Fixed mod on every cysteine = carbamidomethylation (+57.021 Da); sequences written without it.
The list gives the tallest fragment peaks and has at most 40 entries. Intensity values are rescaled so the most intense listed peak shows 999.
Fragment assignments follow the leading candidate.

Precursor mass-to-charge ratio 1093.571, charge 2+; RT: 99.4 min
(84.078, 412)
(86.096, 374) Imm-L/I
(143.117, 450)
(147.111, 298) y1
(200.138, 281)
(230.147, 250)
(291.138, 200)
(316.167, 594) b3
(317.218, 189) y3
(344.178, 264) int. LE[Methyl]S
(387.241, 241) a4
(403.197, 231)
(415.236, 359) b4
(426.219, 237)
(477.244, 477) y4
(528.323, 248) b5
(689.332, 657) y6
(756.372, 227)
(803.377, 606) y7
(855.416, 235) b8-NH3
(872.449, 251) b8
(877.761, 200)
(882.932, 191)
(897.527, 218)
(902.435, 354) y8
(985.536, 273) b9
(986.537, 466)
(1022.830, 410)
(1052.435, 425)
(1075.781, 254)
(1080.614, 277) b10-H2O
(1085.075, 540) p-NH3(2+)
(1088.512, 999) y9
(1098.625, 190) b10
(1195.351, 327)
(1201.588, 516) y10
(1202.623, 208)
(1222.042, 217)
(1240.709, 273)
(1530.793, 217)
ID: MLAVLE[Methyl]SNILWVNPDCGLK (0.85); else something else (0.15)
Modified residues: methylation on E6 | Formula: C98H160N24O28S2 | Calculated mass: 2185.1275 Da | Intensity explained: 58% | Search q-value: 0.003 | Neutral mass: 2185.127 Da | Residues whose order the peaks leave open: M1-A3, E6-N8, P14-D15, G17-L18

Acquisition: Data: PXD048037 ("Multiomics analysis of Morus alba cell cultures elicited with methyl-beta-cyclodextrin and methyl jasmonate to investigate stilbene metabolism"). The origin of the sample is Morus alba. The sample: material: suspension culture cells; extract: total protein, phenol extraction, tryptic digest; time: 48 h. Proteolysis: trypsin. Mass spectrometer: 6550 iFunnel Q-TOF LC/MS. Fragmentation method: CID.